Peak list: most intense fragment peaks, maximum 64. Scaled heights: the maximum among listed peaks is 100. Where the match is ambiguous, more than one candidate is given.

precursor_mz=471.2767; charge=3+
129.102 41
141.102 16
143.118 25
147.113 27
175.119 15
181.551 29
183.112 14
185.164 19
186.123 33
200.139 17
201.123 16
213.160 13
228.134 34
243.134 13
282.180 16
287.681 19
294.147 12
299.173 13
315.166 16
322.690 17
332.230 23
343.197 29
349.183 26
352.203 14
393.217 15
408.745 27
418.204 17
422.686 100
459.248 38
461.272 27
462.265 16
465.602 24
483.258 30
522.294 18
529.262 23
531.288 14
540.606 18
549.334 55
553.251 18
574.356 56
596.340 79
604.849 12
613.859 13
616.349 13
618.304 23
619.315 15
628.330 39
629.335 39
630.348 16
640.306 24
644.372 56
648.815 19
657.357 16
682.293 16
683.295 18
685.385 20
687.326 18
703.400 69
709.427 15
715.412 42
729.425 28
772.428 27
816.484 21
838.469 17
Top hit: K(cam)EPALLELEGKK
Match probability: 80%
Competing matches: (cam)-KEPALLELEGKK (5%); anything else (15%)
Positional isomers that this scan does not fully resolve.
Species: Mus musculus; Measured neutral mass: 1410.808 Da
Assignments (best match): y1 = 147.113 | y3 = 332.230 | y4 = 461.272 | y5 = 574.356 | y5^2 = 287.681 | y6 = 703.400 | y6^2 = 352.203 | y7 = 816.484 | y7^2 = 408.745 | y10^2 = 549.334 | y11^2 = 613.859 | b2 = 315.166 | b4 = 483.258 | b5 = 596.340 | b6 = 709.427 | b7 = 838.469 | y1-H2O = 129.102 | y6-H2O = 685.385 | y6-H2O^2 = 343.197 | y11-H2O^2 = 604.849 | precursor-NH3^3 = 465.602 | int. PAL = 282.180

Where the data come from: The specimen is from Mus musculus. Urea lysis, TCEP reduction, iodoacetamide alkylation, overnight trypsin digestion, C18 ZipTip desalting; nano-LC C18 50 cm column, 190 min gradient, Orbitrap Fusion Eclipse, positive mode, data-dependent HCD, label-free. Sample details: strain: immortalized bone-marrow-derived macrophages (iBMDM); material: cells; genotype: wild type; treatment: Pam3CSK4 priming then transfected Kdo2-lipid A (double stimulation); time: 6 h priming then 24 h transfection. Proteolytic enzyme: trypsin. Fragmentation was carried out by HCD.